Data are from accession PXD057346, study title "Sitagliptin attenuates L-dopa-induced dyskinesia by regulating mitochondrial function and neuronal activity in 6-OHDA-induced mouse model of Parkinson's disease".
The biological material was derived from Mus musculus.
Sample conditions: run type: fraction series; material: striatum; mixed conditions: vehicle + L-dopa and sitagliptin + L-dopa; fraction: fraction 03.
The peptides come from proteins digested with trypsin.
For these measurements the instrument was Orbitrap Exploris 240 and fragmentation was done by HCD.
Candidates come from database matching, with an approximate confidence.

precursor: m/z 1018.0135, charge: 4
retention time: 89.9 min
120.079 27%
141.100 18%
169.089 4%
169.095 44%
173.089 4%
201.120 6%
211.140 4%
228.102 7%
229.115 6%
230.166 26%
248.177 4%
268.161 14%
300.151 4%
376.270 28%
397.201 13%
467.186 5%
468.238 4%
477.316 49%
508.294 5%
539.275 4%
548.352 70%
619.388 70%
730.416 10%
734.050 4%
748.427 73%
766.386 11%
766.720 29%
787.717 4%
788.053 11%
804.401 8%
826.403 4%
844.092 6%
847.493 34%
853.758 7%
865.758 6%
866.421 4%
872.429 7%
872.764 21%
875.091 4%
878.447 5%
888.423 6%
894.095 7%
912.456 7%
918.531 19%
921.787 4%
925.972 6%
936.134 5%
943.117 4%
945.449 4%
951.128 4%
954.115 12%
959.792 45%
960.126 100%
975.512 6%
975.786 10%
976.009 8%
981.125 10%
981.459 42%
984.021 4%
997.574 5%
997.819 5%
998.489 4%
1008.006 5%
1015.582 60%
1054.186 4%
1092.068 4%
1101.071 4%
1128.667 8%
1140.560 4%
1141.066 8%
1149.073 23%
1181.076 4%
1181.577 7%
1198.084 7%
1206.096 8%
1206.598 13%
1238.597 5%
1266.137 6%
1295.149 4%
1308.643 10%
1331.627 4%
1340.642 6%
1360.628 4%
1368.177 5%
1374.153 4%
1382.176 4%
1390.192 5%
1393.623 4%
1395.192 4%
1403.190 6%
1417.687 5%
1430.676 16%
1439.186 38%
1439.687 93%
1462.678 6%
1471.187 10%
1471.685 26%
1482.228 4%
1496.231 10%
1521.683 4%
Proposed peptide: (+229.16)-AAM(+15.99)RETWLSENQRLVSQDNFGFDLPAVEAATK(+229.16) (probable, 90%)
Calculated monoisotopic mass: 4068.0781 Da
Explained intensity: 44%
Bonds covered: 11 of 31
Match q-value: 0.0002
Taxon: Mus musculus
Measured neutral mass: 4068.025 Da
Residues whose order the peaks leave open: A1-Q17, N19-D23
Marked peaks: 376.270: y1; 477.316: y2; 548.352: y3; 619.388: y4; 748.427: y5; 847.493: y6; 918.531: y7; 1015.582: y8; 508.294: y8^2+; 1128.667: y9; 912.456: y15^2+; 1181.076: b18^2+; 787.717: b18^3+; 1471.187: b23^2+; 981.125: b23^3+; 730.416: y5-H2O; 997.574: y8-H2O; 888.423: b6-NH3; 1331.627: b21-NH3^2+; 1462.678: b23-NH3^2+; 268.161: int. PAV; 300.151: int. AVE; 397.201: int. DLPA; 467.186: int. FGFD; 468.238: int. PAVEA; 539.275: int. PAVEAA; 120.079: Imm-F; 230.166: intact tag; 788.053: b18^3+ M+1; 1181.577: b18^2+ M+1; 1471.685: b23^2+ M+1